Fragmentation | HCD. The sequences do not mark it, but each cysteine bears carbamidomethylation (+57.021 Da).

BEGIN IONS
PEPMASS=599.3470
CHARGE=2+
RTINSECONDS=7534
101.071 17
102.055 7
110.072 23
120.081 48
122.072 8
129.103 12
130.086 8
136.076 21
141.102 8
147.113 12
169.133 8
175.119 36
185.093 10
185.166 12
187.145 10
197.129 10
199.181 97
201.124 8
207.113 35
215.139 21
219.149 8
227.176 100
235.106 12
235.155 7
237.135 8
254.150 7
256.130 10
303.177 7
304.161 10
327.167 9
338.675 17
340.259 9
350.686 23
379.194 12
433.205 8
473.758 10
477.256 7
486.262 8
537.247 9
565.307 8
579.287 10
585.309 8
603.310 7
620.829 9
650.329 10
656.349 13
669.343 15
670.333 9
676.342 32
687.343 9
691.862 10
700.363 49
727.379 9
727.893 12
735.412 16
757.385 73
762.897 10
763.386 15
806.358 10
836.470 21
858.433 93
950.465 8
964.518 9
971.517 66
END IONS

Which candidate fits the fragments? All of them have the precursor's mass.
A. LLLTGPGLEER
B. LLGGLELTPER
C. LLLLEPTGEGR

A fits best. b and y ion matches: 13 for A, 5 for B and 6 for C.

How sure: 99%
Assigned peaks: 102.055 = imm. E, 175.119 = y1, 187.145 = int. LT-CO, 197.129 = int. LT-H2O, 199.181 = a2, 215.139 = int. LT, 227.176 = b2, 256.130 = int. TGP, 304.161 = y2, 340.259 = b3, 350.686 = y6(2+), 379.194 = y7(2+), 433.205 = y3, 477.256 = y9-H2O(2+), 486.262 = y9(2+), 603.310 = y5, 700.363 = y6, 757.385 = y7, 858.433 = y8, 971.517 = y9